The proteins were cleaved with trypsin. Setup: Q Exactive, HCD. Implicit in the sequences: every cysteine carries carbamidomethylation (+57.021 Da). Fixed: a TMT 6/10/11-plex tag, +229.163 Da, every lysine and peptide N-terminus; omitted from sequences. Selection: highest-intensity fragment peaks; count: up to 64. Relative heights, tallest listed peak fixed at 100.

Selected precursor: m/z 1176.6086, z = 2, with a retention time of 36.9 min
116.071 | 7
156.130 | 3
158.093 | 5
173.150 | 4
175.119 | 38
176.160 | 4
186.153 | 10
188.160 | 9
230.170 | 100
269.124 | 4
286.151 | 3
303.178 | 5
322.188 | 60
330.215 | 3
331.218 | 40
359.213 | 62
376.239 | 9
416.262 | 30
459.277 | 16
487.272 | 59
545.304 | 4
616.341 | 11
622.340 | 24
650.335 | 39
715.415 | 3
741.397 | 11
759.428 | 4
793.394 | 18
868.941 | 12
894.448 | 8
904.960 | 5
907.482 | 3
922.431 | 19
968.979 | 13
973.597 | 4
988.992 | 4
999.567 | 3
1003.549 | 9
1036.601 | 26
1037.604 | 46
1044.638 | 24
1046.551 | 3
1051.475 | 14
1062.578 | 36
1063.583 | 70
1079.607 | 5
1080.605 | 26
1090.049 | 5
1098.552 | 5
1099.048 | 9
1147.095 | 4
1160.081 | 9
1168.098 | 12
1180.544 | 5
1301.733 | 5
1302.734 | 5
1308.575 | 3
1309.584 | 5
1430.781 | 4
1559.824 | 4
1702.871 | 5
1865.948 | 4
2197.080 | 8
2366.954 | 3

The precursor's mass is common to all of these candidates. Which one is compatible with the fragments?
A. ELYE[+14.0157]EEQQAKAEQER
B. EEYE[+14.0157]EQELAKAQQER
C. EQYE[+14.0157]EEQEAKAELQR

C
Counting the matched b and y ions gives 2 for A, 6 for B and 21 for C.

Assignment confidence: 0.90
Interpreted peaks: 175.119 y1 +R, 303.178 y2 +Q, 416.262 y3 +L, 545.304 y4 +E, 616.341 y5 +A, 973.597 y6 +K, 1044.638 y7 +A, 1301.733 y9 +QE, 1430.781 y10 +E, 1559.824 y11 +E, 1702.871 y12 +E[+14.0157], 1865.948 y13 +Y, 359.213 b1 +E, 487.272 b2 +Q, 650.335 b3 +Y, 793.394 b4 +E[+14.0157], 922.431 b5 +E, 1051.475 b6 +E, 1308.575 b8 +QE, 868.941 b10++ +AK, 968.979 b12++ +AE, 158.093 y1-NH3, 286.151 y2-NH3, 988.992 y14-NH3++, 331.218 a1, 459.277 a2, 622.340 a3, 1168.098 parent-NH3++, 230.170 tag ion, 1302.734 y9 M+1, 1309.584 b8 M+1